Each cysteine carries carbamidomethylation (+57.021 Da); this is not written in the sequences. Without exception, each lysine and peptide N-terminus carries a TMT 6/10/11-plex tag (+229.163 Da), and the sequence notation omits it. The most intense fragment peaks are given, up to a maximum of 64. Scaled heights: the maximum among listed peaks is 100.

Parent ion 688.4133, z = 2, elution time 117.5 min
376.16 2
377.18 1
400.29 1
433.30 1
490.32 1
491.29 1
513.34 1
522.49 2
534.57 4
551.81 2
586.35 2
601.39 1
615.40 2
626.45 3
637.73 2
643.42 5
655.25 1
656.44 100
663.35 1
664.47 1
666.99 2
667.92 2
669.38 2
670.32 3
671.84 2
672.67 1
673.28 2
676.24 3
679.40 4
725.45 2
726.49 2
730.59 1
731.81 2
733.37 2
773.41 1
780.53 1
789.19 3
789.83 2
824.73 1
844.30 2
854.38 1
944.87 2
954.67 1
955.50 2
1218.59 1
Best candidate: GLWM(ox)PLGK [fairly confident, 90%]
Chemical formula: C59[13C]8H108N12[15N]2O14S
Precursor error: +1.5 ppm
Protein match: Retinitis pigmentosa 9 protein (RP9, Q8TA86)
Location: 91-98
Species: Homo sapiens
Precursor neutral mass: 1374.812 Da
Order taken from the database: G1-W3, P5-G7
Fragment assignments:
- y4, 643.42
- p-H2O²⁺, 679.40
- y4-NH3, 626.45
- b3, 586.35
- y1, 376.16

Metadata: Organism(s): Homo sapiens. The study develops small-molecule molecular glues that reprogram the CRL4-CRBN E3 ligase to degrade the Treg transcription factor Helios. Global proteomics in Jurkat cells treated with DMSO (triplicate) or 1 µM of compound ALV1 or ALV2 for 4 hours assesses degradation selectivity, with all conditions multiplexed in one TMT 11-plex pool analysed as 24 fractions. The peptides result from digestion with trypsin. The fragmentation method was CID, and the measurements were made on Orbitrap Fusion Lumos. Low-resolution MS/MS; allow 0.5 m/z on fragment masses.